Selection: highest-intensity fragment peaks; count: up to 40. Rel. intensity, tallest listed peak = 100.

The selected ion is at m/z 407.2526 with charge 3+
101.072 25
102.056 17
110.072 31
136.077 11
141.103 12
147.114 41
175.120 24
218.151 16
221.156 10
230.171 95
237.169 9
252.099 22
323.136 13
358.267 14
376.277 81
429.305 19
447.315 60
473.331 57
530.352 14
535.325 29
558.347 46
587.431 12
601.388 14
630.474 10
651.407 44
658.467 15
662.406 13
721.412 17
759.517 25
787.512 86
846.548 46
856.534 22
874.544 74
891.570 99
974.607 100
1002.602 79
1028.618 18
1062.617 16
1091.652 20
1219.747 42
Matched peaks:
mz,ion
101.072,imm(Q)
102.056,imm(E)
230.171,cleaved tag
358.267,y1-H2O
376.277,y1
429.305,b2
447.315,y2
530.352,a3
558.347,b3
662.406,y4
1219.747,precursor
Matches:
* K(tmt)AESQAK(tmt), probability 0.55
* (tmt)-KAESQAK(tmt), probability 0.20

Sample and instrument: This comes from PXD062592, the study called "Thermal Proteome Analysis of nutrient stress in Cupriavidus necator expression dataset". Species of origin: Cupriavidus necator H16. Digestion enzyme: trypsin. Which instrument? Q Exactive. Fragment peaks have been charge-reduced to 1+ wherever their charge could be determined.